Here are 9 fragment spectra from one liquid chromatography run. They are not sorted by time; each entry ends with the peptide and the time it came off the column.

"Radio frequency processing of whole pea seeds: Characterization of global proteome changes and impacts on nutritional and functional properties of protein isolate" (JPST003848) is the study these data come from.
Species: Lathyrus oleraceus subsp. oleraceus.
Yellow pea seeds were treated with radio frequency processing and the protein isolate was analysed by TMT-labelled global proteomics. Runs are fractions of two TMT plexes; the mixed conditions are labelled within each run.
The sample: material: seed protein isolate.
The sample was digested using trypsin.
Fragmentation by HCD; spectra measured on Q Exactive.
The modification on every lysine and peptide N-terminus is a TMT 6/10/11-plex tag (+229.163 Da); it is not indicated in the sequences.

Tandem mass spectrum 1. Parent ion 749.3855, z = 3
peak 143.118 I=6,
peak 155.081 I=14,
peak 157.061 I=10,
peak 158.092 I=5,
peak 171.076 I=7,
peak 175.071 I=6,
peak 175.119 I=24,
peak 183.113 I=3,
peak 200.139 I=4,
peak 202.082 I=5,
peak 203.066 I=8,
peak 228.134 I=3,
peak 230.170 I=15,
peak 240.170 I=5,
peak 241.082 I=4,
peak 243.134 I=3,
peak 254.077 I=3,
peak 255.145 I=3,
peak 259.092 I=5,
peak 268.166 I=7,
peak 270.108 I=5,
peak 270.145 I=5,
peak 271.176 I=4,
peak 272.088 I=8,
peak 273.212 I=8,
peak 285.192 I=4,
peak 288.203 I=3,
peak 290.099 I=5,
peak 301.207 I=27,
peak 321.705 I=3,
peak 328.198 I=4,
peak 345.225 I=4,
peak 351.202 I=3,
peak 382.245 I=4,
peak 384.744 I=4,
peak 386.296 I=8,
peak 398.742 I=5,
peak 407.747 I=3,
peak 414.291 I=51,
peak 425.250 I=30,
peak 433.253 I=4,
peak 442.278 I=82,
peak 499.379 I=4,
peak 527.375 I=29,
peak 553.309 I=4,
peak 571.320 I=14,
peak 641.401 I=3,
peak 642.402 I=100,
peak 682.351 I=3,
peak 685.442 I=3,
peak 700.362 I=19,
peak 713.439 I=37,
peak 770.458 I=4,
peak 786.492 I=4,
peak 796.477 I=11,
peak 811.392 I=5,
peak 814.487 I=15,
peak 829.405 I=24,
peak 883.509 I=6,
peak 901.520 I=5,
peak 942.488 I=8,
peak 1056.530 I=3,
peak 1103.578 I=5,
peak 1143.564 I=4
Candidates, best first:
- ALIDATSSDSNLEEEPGIR 99%
Marked peaks: internal PG (155.081); internal SS-18 (157.061); y1-17 (158.092); internal SS (175.071); y1 (175.119); internal NL-28 (200.139); internal SN (202.082); internal SD (203.066); internal NL (228.134); tag ion (230.170); internal EE-18 (241.082); internal LE (243.134); internal EE (259.092); internal PGI (268.166); y2-17 (271.176); internal SSD-18 (272.088); a1 (273.212); y2 (288.203); internal SSD (290.099); b1 (301.207); y3-17 (328.198); y3 (345.225); a2 (386.296); b2 (414.291); y4-17 (425.250); y4 (442.278); a3 (499.379); b3 (527.375); y5-18 (553.309); y5 (571.320); b4 (642.402); y6-18 (682.351); a5 (685.442); y6 (700.362); b5 (713.439); a6 (786.492); b6-18 (796.477); y7-18 (811.392); b6 (814.487); y7 (829.405); b7-18 (883.509); b7 (901.520); y8 (942.488); y9 (1056.530); b9 (1103.578); y10 (1143.564)
Retention time: 57.5 min

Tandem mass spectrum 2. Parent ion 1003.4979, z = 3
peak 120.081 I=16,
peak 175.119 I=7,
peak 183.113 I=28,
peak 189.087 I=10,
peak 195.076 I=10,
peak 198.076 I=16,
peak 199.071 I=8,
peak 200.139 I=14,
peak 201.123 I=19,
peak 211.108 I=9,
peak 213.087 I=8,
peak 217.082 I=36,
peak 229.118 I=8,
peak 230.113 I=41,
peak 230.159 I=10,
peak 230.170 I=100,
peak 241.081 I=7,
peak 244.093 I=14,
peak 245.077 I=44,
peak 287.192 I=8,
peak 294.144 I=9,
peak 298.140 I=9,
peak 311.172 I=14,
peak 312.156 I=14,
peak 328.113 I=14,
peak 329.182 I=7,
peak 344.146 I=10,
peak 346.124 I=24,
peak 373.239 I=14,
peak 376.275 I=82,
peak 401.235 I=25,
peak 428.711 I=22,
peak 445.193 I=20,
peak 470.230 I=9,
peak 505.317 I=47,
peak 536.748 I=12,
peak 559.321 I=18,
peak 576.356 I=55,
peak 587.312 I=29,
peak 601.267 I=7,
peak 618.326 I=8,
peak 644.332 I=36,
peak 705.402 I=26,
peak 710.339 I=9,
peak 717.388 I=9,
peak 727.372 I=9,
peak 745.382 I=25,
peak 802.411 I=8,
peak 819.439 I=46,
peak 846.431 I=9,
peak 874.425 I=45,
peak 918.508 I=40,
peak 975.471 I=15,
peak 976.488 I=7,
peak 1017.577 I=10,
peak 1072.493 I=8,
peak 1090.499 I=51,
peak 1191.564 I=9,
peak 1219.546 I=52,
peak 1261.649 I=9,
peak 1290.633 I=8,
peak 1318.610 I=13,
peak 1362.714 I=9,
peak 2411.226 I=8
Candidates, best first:
- GNWGTETDEVTQVTDEVVNEAEK 99%
Marked peaks: internal VT-18 (183.113); internal TD-28 (189.087); internal TD-18 (199.071); internal VT (201.123); internal EV-18 (211.108); internal TD (217.082); internal EV (229.118); internal TQ (230.113); tag ion (230.170); internal NE (244.093); internal DE (245.077); b1 (287.192); internal VTQ-18 (311.172); internal ETD-18 (328.113); internal VTQ (329.182); internal DEV (344.146); internal ETD (346.124); a2 (373.239); y1 (376.275); b2 (401.235); internal TDEV (445.193); y2 (505.317); a3 (559.321); y3 (576.356); b3 (587.312); b4 (644.332); y4 (705.402); a5 (717.388); b5-18 (727.372); b5 (745.382); y5-17 (802.411); y5 (819.439); a6 (846.431); b6 (874.425); y6 (918.508); b7 (975.471); y7 (1017.577); b8-18 (1072.493); b8 (1090.499); b9 (1219.546); y9 (1261.649); b10 (1318.610)
Retention time: 75.8 min

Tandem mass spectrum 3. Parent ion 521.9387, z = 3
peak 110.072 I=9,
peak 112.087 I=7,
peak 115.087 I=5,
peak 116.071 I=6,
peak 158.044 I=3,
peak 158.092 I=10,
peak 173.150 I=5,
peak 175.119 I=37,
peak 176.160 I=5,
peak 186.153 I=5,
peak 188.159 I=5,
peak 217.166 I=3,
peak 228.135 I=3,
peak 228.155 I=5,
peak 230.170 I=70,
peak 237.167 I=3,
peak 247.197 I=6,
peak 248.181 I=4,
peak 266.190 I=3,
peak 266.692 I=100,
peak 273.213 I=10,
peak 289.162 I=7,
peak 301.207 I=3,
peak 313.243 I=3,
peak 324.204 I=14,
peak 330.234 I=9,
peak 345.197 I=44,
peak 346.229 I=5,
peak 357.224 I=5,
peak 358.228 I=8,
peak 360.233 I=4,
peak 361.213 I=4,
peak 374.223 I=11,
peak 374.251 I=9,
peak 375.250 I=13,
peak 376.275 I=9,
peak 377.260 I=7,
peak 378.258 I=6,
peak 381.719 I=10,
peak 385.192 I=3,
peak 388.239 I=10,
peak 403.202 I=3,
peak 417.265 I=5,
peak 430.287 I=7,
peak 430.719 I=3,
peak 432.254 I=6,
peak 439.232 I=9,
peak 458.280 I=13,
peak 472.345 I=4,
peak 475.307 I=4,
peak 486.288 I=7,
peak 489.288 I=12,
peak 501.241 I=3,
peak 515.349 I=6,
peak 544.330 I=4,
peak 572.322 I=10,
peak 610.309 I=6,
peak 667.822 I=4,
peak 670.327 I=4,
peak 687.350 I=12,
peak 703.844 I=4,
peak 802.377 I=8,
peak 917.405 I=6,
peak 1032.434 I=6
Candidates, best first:
- DLNDDDDKR 99%
Marked peaks: R-17 immonium (112.087); y1-17 (158.092); y1 (175.119); internal LN (228.135); tag ion (230.170); y2^2 (266.692); y3^2 (324.204); b1 (345.197); y4^2 (381.719); a2 (430.287); y5-17^2 (430.719); y5^2 (439.232); b2 (458.280); y2-17 (515.349); a3 (544.330); b3 (572.322); y8^2 (610.309); b4-17 (670.327); b4 (687.350); b5 (802.377); b6 (917.405); b7 (1032.434)
Retention time: 25.5 min

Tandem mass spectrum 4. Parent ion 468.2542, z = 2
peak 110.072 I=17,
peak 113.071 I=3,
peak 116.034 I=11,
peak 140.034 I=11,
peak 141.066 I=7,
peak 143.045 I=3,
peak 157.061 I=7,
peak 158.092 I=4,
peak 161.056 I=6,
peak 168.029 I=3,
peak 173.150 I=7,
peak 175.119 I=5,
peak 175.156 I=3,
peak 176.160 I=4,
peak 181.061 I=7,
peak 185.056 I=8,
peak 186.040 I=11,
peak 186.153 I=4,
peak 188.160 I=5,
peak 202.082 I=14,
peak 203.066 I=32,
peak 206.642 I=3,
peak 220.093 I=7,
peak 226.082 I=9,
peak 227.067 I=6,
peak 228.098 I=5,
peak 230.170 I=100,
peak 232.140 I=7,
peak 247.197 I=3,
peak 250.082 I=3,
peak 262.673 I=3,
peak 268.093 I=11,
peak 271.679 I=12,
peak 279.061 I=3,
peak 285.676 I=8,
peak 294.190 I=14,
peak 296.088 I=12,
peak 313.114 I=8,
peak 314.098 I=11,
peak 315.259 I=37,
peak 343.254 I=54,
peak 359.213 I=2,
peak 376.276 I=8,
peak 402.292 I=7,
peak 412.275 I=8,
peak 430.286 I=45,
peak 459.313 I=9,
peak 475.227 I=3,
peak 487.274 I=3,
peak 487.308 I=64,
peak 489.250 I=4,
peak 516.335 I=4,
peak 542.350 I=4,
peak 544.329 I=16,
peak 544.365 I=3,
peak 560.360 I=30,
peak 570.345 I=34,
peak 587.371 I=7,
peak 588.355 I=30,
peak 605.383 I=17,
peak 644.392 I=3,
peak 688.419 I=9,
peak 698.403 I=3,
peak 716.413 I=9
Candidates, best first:
- ISGTQNS 90%
Marked peaks: y2-18 (202.082); y2-17 (203.066); y2 (220.093); tag ion (230.170); a1 (315.259); b1 (343.254); a2 (402.292); b2-18 (412.275); b2 (430.286); a3 (459.313); b3 (487.308); a4 (560.360); b4-18 (570.345); b4 (588.355); a5 (688.419); b5-18 (698.403); b5 (716.413)
Retention time: 24.0 min

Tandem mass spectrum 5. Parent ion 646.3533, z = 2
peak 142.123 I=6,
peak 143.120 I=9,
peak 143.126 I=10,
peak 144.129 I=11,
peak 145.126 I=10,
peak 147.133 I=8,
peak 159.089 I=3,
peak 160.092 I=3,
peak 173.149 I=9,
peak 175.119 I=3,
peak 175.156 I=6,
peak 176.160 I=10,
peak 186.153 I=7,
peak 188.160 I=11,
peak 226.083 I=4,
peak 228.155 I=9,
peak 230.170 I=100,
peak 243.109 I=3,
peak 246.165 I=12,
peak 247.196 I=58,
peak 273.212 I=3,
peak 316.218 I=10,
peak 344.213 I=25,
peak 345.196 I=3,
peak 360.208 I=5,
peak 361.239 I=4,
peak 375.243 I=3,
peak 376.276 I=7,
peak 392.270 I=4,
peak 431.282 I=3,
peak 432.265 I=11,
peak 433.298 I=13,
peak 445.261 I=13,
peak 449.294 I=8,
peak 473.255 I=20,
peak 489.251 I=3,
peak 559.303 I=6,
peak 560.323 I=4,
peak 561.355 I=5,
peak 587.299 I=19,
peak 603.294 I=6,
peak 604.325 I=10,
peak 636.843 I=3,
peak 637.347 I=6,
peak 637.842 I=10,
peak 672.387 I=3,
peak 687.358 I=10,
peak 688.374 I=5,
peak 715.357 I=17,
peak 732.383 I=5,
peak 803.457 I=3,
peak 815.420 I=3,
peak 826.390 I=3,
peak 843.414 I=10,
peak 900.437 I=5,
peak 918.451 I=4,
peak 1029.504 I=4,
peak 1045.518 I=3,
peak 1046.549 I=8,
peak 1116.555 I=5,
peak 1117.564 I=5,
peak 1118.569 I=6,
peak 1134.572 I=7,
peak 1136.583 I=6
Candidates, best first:
- NENQSGGK 99%
Marked peaks: tag ion (230.170); a1 (316.218); b1 (344.213); y1 (376.276); y2 (433.298); a2 (445.261); b2 (473.255); a3 (559.303); y4-17 (560.323); b3 (587.299); parent-18^2 (637.347); parent-17^2 (637.842); a4 (687.358); b4 (715.357)
Retention time: 5.5 min

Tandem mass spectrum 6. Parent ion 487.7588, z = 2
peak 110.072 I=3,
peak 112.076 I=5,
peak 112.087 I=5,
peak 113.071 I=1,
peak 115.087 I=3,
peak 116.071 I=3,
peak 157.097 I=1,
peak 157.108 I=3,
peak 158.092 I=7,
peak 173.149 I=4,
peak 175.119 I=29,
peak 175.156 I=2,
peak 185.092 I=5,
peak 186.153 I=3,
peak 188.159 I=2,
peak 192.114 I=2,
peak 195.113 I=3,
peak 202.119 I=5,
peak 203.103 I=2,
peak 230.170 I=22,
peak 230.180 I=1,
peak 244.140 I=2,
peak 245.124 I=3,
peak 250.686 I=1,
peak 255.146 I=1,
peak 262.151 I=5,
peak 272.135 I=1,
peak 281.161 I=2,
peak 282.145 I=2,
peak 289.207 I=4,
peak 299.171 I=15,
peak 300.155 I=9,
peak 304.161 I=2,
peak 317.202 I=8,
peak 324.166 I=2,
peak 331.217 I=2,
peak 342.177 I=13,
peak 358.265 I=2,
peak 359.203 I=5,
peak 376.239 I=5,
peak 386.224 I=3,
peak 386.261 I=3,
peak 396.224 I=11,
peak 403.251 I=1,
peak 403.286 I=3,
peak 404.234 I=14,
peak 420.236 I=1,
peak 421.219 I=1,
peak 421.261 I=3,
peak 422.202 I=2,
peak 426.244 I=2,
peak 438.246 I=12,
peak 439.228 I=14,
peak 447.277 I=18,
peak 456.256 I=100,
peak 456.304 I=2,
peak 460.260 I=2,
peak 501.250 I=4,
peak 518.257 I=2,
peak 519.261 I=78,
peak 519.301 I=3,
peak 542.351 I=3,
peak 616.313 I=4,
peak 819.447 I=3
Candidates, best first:
- SSDPPSR 99%
Marked peaks: R-17 immonium (112.087); internal PS-28 (157.097); y1-18 (157.108); y1-17 (158.092); y1 (175.119); internal PS (185.092); internal PP (195.113); tag ion (230.170); y2-18 (244.140); y2-17 (245.124); y2 (262.151); internal PPS (282.145); a1 (289.207); b1 (317.202); y3-17 (342.177); y3 (359.203); a2 (376.239); b2-18 (386.224); b2 (404.234); y4-18 (438.246); y4-17 (439.228); y4 (456.256); b3-18 (501.250); b3 (519.261); b4 (616.313)
Retention time: 4.1 min

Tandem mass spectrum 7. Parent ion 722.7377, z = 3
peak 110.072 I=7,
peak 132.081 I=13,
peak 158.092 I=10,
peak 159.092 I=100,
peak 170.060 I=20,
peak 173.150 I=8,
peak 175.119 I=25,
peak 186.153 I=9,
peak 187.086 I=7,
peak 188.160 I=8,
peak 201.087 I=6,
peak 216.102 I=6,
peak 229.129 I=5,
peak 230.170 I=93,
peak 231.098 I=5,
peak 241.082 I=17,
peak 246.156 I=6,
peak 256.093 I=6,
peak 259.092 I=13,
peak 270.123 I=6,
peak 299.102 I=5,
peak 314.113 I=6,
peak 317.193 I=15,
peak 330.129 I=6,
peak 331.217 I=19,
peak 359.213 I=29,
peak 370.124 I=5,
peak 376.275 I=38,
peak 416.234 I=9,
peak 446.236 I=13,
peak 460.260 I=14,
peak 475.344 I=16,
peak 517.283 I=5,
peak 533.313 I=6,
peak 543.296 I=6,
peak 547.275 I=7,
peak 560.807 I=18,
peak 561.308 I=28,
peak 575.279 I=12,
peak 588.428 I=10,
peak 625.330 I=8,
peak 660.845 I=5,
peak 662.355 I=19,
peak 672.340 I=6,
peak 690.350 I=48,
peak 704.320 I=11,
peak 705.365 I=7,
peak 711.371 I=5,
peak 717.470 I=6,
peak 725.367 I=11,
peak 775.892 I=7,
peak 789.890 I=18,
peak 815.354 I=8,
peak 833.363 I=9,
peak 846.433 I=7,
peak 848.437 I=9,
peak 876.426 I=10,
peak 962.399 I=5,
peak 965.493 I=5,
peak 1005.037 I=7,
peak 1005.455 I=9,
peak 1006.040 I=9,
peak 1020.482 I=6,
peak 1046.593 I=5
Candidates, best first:
- EGMTKDEAEELVK 99%
Marked peaks: tag ion (230.170); internal EAE (330.129); a1 (331.217); b1 (359.213); y1 (376.275); b2 (416.234); y2 (475.344); b3 (547.275); b6^2 (560.807); y3 (588.428); b7^2 (625.330); b8^2 (660.845); y4 (717.470); b9^2 (725.367); b10^2 (789.890); b11^2 (846.433); y7 (1046.593)
Retention time: 49.7 min

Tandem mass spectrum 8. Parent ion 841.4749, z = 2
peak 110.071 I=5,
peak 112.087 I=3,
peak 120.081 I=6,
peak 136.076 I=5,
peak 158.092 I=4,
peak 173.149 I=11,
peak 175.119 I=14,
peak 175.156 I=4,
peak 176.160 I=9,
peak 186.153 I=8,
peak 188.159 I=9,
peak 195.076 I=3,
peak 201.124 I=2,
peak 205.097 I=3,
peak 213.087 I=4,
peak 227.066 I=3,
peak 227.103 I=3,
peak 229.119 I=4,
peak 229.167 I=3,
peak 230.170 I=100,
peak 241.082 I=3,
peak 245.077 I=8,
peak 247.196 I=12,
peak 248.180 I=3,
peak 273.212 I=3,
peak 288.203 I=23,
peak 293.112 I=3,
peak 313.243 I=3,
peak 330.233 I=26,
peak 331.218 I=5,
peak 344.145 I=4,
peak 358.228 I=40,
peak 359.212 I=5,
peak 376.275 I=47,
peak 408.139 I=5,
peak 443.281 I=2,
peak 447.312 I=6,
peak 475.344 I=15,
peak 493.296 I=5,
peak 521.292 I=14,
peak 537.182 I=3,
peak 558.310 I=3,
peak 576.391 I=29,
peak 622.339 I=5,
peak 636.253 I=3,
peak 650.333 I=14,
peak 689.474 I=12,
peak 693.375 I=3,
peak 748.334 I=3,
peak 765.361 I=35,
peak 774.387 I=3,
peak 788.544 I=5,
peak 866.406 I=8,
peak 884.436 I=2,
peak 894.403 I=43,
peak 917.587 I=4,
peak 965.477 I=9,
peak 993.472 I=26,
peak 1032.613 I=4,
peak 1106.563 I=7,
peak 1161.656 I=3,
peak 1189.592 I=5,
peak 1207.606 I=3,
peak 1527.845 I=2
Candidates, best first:
- QYEDEVITVK 99%
Marked peaks: Y immonium (136.076); internal TV (201.124); internal ED-18 (227.066); internal EV (229.119); tag ion (230.170); internal ED (245.077); internal YE (293.112); a1 (330.233); internal DEV (344.145); b1 (358.228); y1 (376.275); internal YED (408.139); y2 (475.344); a2 (493.296); b2 (521.292); internal YEDE (537.182); y3 (576.391); a3 (622.339); b3 (650.333); y4 (689.474); b4-17 (748.334); b4 (765.361); y5 (788.544); a5 (866.406); b5 (894.403); y6 (917.587); a6 (965.477); b6 (993.472); y7 (1032.613); b7 (1106.563); y8 (1161.656); b8-18 (1189.592); b8 (1207.606)
Retention time: 50.5 min

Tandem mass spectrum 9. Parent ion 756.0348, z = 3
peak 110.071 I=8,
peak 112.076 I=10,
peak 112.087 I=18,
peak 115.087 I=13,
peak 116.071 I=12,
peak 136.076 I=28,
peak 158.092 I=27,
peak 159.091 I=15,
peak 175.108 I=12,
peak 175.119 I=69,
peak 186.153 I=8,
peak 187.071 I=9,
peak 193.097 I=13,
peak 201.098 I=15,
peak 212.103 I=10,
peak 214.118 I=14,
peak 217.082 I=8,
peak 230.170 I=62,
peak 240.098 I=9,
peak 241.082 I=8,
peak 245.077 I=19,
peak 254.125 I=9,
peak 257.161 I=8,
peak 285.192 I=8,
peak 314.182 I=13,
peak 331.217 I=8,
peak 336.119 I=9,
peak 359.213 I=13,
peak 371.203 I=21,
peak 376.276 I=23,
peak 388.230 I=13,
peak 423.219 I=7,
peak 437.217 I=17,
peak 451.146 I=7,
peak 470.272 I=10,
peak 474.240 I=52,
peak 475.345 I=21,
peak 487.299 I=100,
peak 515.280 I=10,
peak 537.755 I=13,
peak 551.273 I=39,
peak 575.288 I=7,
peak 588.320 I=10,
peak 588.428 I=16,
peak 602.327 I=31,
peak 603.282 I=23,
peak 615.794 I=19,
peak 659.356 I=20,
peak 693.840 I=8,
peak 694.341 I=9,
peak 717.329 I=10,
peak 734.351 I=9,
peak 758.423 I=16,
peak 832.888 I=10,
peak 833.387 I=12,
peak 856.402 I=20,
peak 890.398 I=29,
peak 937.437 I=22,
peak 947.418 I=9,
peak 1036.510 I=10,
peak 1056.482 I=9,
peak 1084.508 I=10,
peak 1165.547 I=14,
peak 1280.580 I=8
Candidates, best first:
- EDENRLDEVGYDDVGGVR 99%
Marked peaks: R-17 immonium (112.087); Y immonium (136.076); y1-17 (158.092); y1 (175.119); internal VGG (214.118); internal DE-28 (217.082); tag ion (230.170); internal DE (245.077); y2-17 (257.161); y3-17 (314.182); a1 (331.217); internal GYD (336.119); b1 (359.213); y4-17 (371.203); y4 (388.230); b5^2 (437.217); internal GYDD (451.146); y5-17 (470.272); b2 (474.240); y5 (487.299); b7^2 (551.273); a3 (575.288); y6 (602.327); b3 (603.282); b8^2 (615.794); b10^2 (693.840); b10^2 13C (694.341); b4 (717.329); b12^2 (832.888); b12^2 13C (833.387); b5-17 (856.402); b13^2 (890.398); y9 (937.437); y10 (1036.510); b7-17 (1084.508); y11 (1165.547); y12 (1280.580)
Retention time: 44.5 min